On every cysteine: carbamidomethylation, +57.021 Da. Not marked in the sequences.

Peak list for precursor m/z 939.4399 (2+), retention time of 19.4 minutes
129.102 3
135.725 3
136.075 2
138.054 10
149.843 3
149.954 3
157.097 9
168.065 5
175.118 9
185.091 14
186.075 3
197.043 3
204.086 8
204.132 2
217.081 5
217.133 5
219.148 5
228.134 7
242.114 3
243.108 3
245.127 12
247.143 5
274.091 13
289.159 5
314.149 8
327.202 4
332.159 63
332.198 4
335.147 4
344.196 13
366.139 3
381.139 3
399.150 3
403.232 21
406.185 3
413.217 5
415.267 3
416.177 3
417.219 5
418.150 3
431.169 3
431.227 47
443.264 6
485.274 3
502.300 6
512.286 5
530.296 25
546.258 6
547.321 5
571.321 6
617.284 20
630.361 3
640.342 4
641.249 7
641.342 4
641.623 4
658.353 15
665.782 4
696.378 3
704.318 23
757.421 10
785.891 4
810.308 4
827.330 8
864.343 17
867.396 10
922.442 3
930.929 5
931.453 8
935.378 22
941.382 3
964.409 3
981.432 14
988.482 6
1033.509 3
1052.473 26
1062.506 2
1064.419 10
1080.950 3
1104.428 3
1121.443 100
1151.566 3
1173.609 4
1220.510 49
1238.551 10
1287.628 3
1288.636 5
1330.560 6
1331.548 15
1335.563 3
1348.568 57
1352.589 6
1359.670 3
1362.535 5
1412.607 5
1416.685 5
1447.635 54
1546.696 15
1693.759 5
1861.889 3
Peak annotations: 1121.44 y10 | 332.16 b3 | 1348.57 y12 | 1447.64 y13 | 1220.51 y11 | 431.23 b4 | 530.30 b5 | 704.32 y6 | 935.38 y8 | 403.23 a4 | 617.28 y5 | 864.34 y7 | 658.35 b6 | 1331.55 y12-NH3 | 1546.70 y14 | 185.09 b2 | 344.20 int. PFV | 245.13 int. PF | 1064.42 y9 | 757.42 b7 | 175.12 y1 | 157.10 a2 | 314.15 b3-H2O | 228.13 int. VQ | 571.32 int. PFVVQ | 502.30 a5 | 443.26 int. PFVV | 1330.56 y12-H2O | 1693.76 y15 | 413.22 b4-H2O | 219.15 int. FV-CO | 247.14 int. FV | 217.13 int. PF-CO | 512.29 b5-H2O | 335.15 y2 | 640.34 b6-H2O | 327.20 int. VVQ | 665.78 y12-H2O 2+ | 406.19 y3 | 630.36 a6
Match: SPFVVQVGEACSPNACR (prob. 0.99)
Chemical formula: C78H124N24O26S2
Monoisotopic mass: 1876.8560 Da
Mass error: +4.9 ppm
Matched intensity: 71%
Residues the ladder does not order: S1-P2, P13-N14

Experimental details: The analysed material came from Canis lupus lupus. Recorded for this sample: material: periodontal ligament stem cells. The protein sample was treated with trypsin for digestion. The spectra were recorded on Q Exactive.